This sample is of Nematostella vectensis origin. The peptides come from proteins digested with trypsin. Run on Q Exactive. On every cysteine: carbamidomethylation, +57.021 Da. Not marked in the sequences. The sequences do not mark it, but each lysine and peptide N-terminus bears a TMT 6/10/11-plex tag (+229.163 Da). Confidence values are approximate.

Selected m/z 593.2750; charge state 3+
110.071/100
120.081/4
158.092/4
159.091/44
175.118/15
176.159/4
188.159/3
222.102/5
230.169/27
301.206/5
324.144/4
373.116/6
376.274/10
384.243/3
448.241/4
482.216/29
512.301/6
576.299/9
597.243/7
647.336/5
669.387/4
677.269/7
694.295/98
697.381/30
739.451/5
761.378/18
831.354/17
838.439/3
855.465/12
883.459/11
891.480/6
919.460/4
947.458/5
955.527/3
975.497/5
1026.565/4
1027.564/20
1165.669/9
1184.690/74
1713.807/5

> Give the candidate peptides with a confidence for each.
AM(+15.99)QANWHPDCFR (prob. 99%)

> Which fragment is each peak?
175.118 y1, 482.216 y3, 597.243 y4, 694.295 y5, 831.354 y6, 301.206 b1, 448.241 b2, 576.299 b3, 647.336 b4, 761.378 b5, 947.458 b6, 158.092 y1-NH3, 677.269 y5-NH3, 384.243 b2-CH4SO, 512.301 b3-CH4SO, 697.381 b5-CH4SO, 883.459 b6-CH4SO, 919.460 a6, 324.144 int(WH), 373.116 int(PDC), 110.071 Imm-H, 120.081 Imm-F, 159.091 Imm-W, 230.169 intact tag

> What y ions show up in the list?
y1, y3, y4, y5 and y6.

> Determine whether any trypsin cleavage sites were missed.
It has none.

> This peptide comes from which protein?
LIM domain-containing protein (NEMVEDRAFT_v1g160257, A7RLT9), residues 96 to 107.

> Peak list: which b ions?
b1, b2, b3, b4, b5 and b6.